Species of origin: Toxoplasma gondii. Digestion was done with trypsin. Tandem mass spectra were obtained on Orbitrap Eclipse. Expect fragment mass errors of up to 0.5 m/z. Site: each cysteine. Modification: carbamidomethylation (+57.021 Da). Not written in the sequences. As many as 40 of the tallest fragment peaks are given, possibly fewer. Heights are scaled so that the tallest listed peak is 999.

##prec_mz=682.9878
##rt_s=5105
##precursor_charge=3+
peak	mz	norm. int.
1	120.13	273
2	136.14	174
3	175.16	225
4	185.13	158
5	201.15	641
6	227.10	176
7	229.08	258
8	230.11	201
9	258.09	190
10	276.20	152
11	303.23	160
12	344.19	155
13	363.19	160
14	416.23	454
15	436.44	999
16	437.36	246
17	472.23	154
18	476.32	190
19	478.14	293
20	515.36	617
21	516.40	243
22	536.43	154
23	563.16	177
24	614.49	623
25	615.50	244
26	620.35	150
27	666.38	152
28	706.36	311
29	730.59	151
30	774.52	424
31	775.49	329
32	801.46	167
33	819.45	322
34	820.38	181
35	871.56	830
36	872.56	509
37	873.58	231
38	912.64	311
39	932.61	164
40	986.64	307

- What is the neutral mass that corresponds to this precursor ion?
  Neutral mass = 3 × (m/z − 1.00728) = 2045.942 Da.

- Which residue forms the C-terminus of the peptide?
  Arginine [R].

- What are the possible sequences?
  DIDCSDLLEDPCVVIQR
Posterior probability: 99%

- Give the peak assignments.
  175.16 (y1), 201.15 (a2), 229.08 (b2), 303.23 (y2), 344.19 (b3), 416.23 (y3), 436.44 (y7²⁺), 515.36 (y4), 516.40 (y4 13C), 614.49 (y5), 615.50 (y5 13C), 706.36 (b6), 774.52 (y6), 801.46 (b7-H2O), 819.45 (b7), 820.38 (b7 13C), 871.56 (y7), 872.56 (y7 13C), 932.61 (b8), 986.64 (y8)

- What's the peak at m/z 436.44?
  The peak at m/z 436.44 is y7²⁺: the last 7 residues (PCVVIQR), charge 2+.

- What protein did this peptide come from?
  Fatty acyl-CoA desaturase, putative (TGME49_238950, S8F4W5), residues 499 to 515.

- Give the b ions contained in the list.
  b2, b3, b6, b7 and b8.